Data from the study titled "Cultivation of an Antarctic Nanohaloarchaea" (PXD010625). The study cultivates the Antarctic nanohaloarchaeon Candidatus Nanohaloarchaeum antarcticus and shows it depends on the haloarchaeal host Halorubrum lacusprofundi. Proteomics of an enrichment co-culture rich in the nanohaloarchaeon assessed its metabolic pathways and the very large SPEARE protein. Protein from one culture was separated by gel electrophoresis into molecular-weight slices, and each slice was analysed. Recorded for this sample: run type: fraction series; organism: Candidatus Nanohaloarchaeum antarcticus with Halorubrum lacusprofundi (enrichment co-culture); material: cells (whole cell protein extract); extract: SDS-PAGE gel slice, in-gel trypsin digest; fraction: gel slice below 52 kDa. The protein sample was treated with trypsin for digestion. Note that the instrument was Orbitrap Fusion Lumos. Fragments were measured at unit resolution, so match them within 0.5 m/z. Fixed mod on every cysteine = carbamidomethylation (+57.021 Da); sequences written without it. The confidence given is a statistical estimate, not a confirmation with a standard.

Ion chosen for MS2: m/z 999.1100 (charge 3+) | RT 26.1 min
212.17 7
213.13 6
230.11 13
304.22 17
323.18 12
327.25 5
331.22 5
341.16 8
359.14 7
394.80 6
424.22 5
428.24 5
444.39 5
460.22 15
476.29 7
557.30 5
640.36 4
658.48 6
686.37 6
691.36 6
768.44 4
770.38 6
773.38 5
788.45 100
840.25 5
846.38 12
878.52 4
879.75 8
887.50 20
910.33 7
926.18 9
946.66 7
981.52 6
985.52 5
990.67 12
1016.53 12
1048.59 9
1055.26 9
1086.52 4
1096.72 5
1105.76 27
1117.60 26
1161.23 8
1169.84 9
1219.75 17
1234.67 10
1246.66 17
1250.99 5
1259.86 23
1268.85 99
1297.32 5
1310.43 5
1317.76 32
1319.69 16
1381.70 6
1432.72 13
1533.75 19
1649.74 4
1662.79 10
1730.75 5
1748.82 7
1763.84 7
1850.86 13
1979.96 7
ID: (+42.01)-STQTPTQTEESTETDAETEVPSKGDER 99%
Modified residues: acetylation on the N-terminus
Formula: C119H191N33O57
Mass error: +0.7 ppm
Matched intensity: 74%
Bond coverage: 17 of 26
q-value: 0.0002
Precursor neutral mass: 2994.308 Da
Order taken from the database: S1-Q3, T8-E10, T18-V20, S22-K23, G24-D25, E26-R27
Peaks accounted for: y2 (304.22), a3 (331.22), b3-H2O (341.16), b3 (359.14), y7^2 (394.80), b4 (460.22), y4 (476.29), b5 (557.30), b6-H2O (640.36), b6 (658.48), y6 (691.36), b7-H2O (768.44), y7-H2O (770.38), b14-H2O^2 (773.38), y7 (788.45), y23^3 (846.38), y24^3 (879.75), y8 or b8 (887.50), y17^2 (926.18), y18^2 or b18^2 (990.67), y9 or b9 (1016.53), y19^2 or b19^2 (1055.26), y20-H2O^2 (1096.72), y20^2 (1105.76), y10 (1117.60), y21^2 (1169.84), y11 (1246.66), y23-H2O^2 (1259.86), y23^2 (1268.85), y12 (1317.76), y13 (1432.72), y14 (1533.75), y15 (1662.79), y16 (1763.84), y17 (1850.86)